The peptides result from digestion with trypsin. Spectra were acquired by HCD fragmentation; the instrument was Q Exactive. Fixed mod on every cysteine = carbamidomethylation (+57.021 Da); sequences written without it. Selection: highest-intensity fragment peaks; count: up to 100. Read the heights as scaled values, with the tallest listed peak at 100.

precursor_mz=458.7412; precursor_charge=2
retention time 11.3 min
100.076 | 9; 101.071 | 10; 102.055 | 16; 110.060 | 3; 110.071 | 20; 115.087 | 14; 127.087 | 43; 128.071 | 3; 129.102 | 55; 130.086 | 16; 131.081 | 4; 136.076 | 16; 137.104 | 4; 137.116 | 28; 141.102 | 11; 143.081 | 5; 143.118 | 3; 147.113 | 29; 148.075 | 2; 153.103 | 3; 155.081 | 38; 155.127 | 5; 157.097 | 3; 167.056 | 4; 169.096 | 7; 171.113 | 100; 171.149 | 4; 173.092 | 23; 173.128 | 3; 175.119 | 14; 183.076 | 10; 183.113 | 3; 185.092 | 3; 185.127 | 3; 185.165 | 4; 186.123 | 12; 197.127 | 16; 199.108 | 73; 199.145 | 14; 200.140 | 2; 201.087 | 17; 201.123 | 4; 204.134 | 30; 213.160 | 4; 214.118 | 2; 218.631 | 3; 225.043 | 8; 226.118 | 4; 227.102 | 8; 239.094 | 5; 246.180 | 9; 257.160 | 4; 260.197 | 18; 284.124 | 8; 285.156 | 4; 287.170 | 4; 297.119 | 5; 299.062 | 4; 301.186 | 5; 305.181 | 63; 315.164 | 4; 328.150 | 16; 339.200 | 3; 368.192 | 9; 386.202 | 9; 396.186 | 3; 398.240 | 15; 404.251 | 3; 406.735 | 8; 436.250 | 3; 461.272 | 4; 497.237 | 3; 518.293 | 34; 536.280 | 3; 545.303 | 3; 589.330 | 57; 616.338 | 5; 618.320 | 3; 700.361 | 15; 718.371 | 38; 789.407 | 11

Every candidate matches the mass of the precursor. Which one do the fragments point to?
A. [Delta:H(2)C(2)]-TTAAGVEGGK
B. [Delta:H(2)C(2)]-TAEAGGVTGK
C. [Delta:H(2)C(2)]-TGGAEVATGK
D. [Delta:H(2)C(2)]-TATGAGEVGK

B = [Delta:H(2)C(2)]-TAEAGGVTGK.

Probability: 0.85
Assigned peaks:
147.113,y1 +K
204.134,y2 +G
305.181,y3 +T
404.251,y4 +V
461.272,y5 +G
518.293,y6 +G
589.330,y7 +A
718.371,y8 +E
789.407,y9 +A
128.071,b1 +[Delta:H(2)C(2)]-T
199.108,b2 +A
328.150,b3 +E
129.102,y1-H2O
130.086,y1-NH3
186.123,y2-H2O
287.170,y3-H2O
700.361,y8-H2O
386.202,y9-H2O++
100.076,a1
171.113,a2
157.097,int(GV)
173.092,int(AE-CO)
173.128,int(VT-CO)
183.076,int(AE-H2O)
183.113,int(VT-H2O)
201.087,int(AE)
201.123,int(VT)
214.118,int(GGV)
285.156,int(AGGV)
315.164,int(GGVT)
102.055,E immonium